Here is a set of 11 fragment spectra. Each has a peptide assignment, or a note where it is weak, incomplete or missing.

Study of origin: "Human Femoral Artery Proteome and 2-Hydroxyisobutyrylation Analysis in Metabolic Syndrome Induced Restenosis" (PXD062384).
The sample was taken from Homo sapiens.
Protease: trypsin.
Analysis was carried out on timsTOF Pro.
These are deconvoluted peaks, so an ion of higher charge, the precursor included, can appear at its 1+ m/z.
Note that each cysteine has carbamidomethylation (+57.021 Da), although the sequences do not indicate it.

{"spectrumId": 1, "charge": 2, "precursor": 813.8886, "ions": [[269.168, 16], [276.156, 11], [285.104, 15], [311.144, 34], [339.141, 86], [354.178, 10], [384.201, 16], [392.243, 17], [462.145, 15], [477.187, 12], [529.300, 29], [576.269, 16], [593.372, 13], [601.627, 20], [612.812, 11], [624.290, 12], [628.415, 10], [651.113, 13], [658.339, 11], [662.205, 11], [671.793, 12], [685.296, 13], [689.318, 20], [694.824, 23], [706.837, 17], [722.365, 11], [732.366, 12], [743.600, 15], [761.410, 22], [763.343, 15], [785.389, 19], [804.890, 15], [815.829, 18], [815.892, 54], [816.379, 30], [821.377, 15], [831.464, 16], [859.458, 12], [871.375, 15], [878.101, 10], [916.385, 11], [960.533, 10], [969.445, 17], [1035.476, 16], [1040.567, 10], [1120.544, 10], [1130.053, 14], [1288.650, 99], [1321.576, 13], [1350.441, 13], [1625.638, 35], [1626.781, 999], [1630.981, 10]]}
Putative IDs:
- GSGHPAYAEVEPVGEK | very likely, 90%
Formula: C71H107N19O25
Calculated mass: 1625.7686 Da
Precursor mass error: -3.6 ppm
Bond coverage: 6 of 15
Precursor neutral mass: 1625.763 Da
Peaks accounted for: 276.156 = y2 | 529.300 = y5 | 658.339 = y6 | 1120.544 = y10 | 1288.650 = y12 | 785.389 = y15^2 | 339.141 = b4 | 969.445 = b10 | 311.144 = a4 | 804.890 = precursor-H2O^2 | 1626.781 = precursor

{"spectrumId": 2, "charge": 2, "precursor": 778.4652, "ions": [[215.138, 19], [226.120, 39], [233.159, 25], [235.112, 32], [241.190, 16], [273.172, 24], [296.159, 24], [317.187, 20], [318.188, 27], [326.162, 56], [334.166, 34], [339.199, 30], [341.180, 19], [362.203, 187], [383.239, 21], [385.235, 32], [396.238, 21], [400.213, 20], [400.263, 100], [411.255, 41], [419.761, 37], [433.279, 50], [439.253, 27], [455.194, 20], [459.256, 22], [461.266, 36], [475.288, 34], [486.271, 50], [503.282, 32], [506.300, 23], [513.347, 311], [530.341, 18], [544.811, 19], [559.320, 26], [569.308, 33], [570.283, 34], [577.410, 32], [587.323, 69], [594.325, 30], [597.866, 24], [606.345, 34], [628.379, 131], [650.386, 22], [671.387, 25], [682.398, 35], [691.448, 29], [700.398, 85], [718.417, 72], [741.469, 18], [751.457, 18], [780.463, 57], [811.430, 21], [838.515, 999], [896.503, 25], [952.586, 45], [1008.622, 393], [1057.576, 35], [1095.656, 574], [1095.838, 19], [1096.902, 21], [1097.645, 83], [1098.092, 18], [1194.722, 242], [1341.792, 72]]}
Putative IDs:
- TLFVSGLPLDIKPR | near certain, 99%
Formula: C73H122N18O19
Calculated mass: 1554.9134 Da
Precursor mass error: +1.6 ppm
Bond coverage: 9 of 13
Precursor neutral mass: 1554.916 Da
Peaks accounted for: 400.263 = y3 | 513.347 = y4 | 628.379 = y5 | 741.469 = y6 | 838.515 = y7 | 419.761 = y7^2 | 1008.622 = y9 | 1095.656 = y10 | 1194.722 = y11 | 597.866 = y11^2 | 1341.792 = y12 | 215.138 = b2 | 362.203 = b3 | 718.417 = b7 | 383.239 = y3-NH3 | 587.323 = b6-H2O | 700.398 = b7-H2O | 682.398 = b13-H2O^2 | 439.253 = int LPLD

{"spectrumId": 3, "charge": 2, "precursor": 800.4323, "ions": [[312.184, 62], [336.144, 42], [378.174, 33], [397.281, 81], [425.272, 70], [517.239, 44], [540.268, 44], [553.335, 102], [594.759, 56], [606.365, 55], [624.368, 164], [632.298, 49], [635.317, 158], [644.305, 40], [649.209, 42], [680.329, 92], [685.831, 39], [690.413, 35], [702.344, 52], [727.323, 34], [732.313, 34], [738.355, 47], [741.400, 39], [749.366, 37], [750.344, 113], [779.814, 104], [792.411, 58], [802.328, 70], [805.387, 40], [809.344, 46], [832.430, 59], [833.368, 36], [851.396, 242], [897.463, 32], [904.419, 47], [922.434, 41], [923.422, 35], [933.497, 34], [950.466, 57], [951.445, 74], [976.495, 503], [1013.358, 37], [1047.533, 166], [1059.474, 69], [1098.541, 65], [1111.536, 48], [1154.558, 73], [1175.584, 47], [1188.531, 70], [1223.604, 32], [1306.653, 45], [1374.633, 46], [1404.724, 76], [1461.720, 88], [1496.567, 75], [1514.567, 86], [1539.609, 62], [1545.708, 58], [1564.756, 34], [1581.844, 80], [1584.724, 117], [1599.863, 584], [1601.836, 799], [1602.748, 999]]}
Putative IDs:
- TPLLQAPGGPHQDLR | toss-up, 60%
Precursor neutral mass: 1598.850 Da
Peaks accounted for: 976.495 = y9 | 1047.533 = y10 | 1175.584 = y11 | 425.272 = b4 | 553.335 = b5 | 624.368 = b6 | 805.387 = y7-NH3 | 741.400 = y14-NH3^2 | 606.365 = b6-H2O | 397.281 = a4 | 1599.863 = precursor

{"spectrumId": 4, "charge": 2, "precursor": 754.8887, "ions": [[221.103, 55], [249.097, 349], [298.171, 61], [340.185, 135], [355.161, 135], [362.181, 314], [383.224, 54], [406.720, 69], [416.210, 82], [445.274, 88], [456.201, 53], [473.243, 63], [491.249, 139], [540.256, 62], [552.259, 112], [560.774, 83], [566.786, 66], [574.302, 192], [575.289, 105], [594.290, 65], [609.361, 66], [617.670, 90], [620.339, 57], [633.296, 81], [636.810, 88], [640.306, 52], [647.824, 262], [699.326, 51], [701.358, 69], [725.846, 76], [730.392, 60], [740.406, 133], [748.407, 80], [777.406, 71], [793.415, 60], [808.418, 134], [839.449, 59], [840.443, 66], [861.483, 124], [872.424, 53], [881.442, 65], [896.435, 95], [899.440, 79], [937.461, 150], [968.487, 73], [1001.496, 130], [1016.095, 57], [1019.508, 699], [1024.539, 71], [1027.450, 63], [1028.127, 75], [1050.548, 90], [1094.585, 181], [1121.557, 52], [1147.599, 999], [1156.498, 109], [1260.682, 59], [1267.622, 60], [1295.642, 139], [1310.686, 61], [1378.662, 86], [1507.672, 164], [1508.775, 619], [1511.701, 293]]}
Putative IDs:
- [-17.0265]-QHIPLEEYAANLK | near certain, 99%
Formula: C69H105N17O21
Calculated mass: 1507.7671 Da
Precursor mass error: -2.8 ppm
Bond coverage: 6 of 12
Precursor neutral mass: 1507.763 Da
Peaks accounted for: 445.274 = y4 | 808.418 = y7 | 937.461 = y8 | 1050.548 = y9 | 1147.599 = y10 | 574.302 = y10^2 | 1260.682 = y11 | 249.097 = b2 | 362.181 = b3 | 701.358 = b6 | 221.103 = a2 | 1508.775 = precursor | 340.185 = int PLE

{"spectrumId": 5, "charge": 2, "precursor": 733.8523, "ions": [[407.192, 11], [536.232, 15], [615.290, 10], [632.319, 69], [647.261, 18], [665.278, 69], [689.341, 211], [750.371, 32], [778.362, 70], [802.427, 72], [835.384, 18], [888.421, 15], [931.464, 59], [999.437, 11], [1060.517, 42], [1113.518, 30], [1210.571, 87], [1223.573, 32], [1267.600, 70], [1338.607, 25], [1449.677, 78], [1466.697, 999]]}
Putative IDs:
- KDYEEIGPSICR | near certain, 99%
Formula: C62H99N17O22S
Calculated mass: 1465.6871 Da
Precursor mass error: +2.0 ppm
Bond coverage: 7 of 11
Precursor neutral mass: 1465.690 Da
Peaks accounted for: 632.319 = y5 | 689.341 = y6 | 802.427 = y7 | 931.464 = y8 | 1060.517 = y9 | 1223.573 = y10 | 1338.607 = y11 | 407.192 = b3 | 536.232 = b4 | 665.278 = b5 | 778.362 = b6 | 835.384 = b7 | 615.290 = y5-NH3 | 647.261 = b5-H2O | 750.371 = a6 | 1466.697 = precursor

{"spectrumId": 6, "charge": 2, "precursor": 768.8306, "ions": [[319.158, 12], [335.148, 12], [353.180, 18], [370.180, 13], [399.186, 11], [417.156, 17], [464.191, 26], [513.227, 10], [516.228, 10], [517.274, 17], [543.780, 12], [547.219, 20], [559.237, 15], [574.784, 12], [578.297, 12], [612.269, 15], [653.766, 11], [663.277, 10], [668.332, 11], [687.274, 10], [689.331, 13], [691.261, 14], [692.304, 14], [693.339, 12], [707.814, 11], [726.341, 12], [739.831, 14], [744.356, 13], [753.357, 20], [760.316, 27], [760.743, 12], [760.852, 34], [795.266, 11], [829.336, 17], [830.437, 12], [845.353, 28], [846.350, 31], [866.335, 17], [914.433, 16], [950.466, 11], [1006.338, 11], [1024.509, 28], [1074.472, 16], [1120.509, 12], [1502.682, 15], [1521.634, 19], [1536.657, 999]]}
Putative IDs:
- RGEQCVDIDECR | very likely, 90%
Formula: C58H97N21O24S2
Calculated mass: 1535.6457 Da
Precursor mass error: +0.6 ppm
Bond coverage: 3 of 11
Precursor neutral mass: 1535.647 Da
Peaks accounted for: 335.148 = y2 | 464.191 = y3 | 692.304 = y5 | 845.353 = b7 | 653.766 = y10-NH3^2 | 760.316 = precursor-NH3^2 | 1536.657 = precursor

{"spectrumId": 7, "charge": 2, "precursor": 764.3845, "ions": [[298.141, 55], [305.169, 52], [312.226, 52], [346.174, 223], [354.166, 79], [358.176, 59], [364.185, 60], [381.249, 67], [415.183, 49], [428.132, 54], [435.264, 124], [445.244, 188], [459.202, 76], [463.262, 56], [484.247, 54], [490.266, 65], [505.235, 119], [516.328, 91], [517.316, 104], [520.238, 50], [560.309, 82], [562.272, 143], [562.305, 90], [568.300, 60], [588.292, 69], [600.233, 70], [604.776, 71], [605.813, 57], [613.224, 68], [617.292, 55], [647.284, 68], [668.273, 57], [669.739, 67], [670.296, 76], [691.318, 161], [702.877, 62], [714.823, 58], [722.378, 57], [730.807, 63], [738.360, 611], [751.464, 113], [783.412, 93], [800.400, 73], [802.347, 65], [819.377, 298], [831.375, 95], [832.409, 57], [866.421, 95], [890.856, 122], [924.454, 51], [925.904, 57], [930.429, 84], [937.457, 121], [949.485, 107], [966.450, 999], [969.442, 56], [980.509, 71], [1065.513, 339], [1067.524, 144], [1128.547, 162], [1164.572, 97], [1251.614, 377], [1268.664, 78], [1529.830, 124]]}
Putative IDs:
- LYSVVFQEICNR | near certain, 99%
Formula: C68H106N18O20S
Calculated mass: 1526.7551 Da
Precursor mass error: -0.5 ppm
Bond coverage: 7 of 11
Precursor neutral mass: 1526.754 Da
Peaks accounted for: 562.272 = y4 | 691.318 = y5 | 819.377 = y6 | 966.450 = y7 | 1065.513 = y8 | 1164.572 = y9 | 1251.614 = y10 | 364.185 = b3 | 463.262 = b4 | 802.347 = y6-NH3 | 346.174 = b3-H2O | 445.244 = b4-H2O | 949.485 = b8-NH3

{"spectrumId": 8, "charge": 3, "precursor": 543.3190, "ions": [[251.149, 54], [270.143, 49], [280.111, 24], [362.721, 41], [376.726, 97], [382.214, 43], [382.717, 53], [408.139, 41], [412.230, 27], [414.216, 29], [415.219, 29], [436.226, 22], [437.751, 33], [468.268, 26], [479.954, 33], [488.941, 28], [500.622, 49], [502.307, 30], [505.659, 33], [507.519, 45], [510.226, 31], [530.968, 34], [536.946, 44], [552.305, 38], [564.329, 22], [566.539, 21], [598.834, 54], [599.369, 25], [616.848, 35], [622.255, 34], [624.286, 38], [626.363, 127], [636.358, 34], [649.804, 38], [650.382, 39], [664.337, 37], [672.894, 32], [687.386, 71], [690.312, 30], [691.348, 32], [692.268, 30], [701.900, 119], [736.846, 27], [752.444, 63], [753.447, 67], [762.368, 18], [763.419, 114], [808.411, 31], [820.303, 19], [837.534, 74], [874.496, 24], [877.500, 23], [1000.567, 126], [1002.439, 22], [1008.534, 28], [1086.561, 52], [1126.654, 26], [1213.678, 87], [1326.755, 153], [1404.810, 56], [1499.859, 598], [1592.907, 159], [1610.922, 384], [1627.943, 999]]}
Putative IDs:
- KPLYLHLHQTLHK | near certain, 99%
Formula: C77H122N22O17
Calculated mass: 1626.9358 Da
Precursor mass error: -0.4 ppm
Bond coverage: 7 of 12
Precursor neutral mass: 1626.935 Da
Peaks accounted for: 626.363 = y5 | 763.419 = y6 | 382.214 = y6^2 | 1126.654 = y9 | 701.900 = y11^2 | 468.268 = y11^3 | 1499.859 = y12 | 500.622 = y12^3 | 502.307 = b4 | 752.444 = b6 | 376.726 = b6^2 | 672.894 = b11^2 | 636.358 = y10-H2O^2 | 1213.678 = b10-H2O | 1326.755 = b11-H2O | 1627.943 = precursor | 414.216 = int YLH

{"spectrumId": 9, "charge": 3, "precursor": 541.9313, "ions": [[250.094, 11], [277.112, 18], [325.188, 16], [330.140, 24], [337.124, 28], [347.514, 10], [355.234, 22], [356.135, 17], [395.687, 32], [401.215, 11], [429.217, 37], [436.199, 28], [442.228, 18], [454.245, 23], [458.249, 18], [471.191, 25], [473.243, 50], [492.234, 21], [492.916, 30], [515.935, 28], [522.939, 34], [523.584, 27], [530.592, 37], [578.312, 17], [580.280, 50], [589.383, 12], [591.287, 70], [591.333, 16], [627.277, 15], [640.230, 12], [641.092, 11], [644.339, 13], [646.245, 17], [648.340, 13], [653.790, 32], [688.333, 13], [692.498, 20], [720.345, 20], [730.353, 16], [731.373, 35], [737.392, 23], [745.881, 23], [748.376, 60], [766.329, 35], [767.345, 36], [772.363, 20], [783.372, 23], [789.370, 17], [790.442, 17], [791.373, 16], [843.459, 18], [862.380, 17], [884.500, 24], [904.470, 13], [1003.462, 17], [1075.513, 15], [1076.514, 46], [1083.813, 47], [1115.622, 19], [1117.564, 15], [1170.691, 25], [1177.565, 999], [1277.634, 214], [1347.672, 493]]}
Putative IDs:
- EFAVTMRPTEASER | very likely, 85%
Formula: C68H110N20O24S
Calculated mass: 1622.7723 Da
Precursor mass error: -0.1 ppm
Bond coverage: 5 of 13
Precursor neutral mass: 1622.772 Da
Peaks accounted for: 789.370 = y7 | 473.243 = y8^2 | 1076.514 = y9 | 1177.565 = y10 | 1347.672 = y12 | 580.280 = y10-H2O^2 | 330.140 = b3-H2O | 429.217 = b4-H2O

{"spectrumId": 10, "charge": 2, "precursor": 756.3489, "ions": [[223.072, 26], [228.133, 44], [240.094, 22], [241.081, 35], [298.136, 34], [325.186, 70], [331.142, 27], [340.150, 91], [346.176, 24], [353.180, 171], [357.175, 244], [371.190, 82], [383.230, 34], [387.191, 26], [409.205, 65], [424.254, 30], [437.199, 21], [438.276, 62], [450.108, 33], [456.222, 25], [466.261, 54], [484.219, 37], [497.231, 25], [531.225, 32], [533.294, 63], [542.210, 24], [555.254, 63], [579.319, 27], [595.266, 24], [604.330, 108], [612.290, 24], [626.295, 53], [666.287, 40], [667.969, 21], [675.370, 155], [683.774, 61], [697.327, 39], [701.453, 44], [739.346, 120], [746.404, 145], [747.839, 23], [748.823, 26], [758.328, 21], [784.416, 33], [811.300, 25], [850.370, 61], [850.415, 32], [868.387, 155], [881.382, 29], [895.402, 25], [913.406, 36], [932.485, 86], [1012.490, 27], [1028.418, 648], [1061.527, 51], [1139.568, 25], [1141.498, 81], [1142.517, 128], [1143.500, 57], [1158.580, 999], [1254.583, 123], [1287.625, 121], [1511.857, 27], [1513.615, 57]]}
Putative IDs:
- EQLICECGLFDK | near certain, 99%
Formula: C64H102N16O22S2
Calculated mass: 1510.6796 Da
Precursor mass error: +2.4 ppm
Bond coverage: 7 of 11
Precursor neutral mass: 1510.683 Da
Peaks accounted for: 409.205 = y3 | 579.319 = y5 | 739.346 = y6 | 868.387 = y7 | 1028.418 = y8 | 1141.498 = y9 | 1254.583 = y10 | 371.190 = b3 | 850.370 = y7-H2O | 240.094 = b2-H2O | 241.081 = b2-NH3 | 353.180 = b3-H2O | 466.261 = b4-H2O | 626.295 = b5-H2O | 747.839 = precursor-NH3^2 | 331.142 = int CGL | 450.108 = int CEC

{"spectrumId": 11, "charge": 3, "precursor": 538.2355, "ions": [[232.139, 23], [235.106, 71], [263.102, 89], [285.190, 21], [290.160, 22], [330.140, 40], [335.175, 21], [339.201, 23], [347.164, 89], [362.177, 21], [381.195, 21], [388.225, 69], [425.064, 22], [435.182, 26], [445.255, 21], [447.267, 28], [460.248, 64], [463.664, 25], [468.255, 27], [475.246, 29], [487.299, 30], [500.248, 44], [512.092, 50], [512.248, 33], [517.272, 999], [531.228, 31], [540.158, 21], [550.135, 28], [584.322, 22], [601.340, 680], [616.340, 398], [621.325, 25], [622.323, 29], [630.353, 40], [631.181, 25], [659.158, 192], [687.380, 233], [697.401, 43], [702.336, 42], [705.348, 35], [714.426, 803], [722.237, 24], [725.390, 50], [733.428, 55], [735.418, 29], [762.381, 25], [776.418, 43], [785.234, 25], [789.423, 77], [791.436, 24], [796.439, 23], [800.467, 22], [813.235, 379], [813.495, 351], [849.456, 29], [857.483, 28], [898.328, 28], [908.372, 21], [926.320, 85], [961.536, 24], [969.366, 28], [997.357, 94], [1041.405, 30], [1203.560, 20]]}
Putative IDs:
- M[+15.9949]LCDTWCIEAAAR | very likely, 90%
Formula: C66H105N19O22S3
Calculated mass: 1611.6844 Da
Precursor mass error: +0.2 ppm
Bond coverage: 3 of 12
Precursor neutral mass: 1611.685 Da
Peaks accounted for: 388.225 = y4 | 517.272 = y5 | 630.353 = y6 | 500.248 = y5-NH3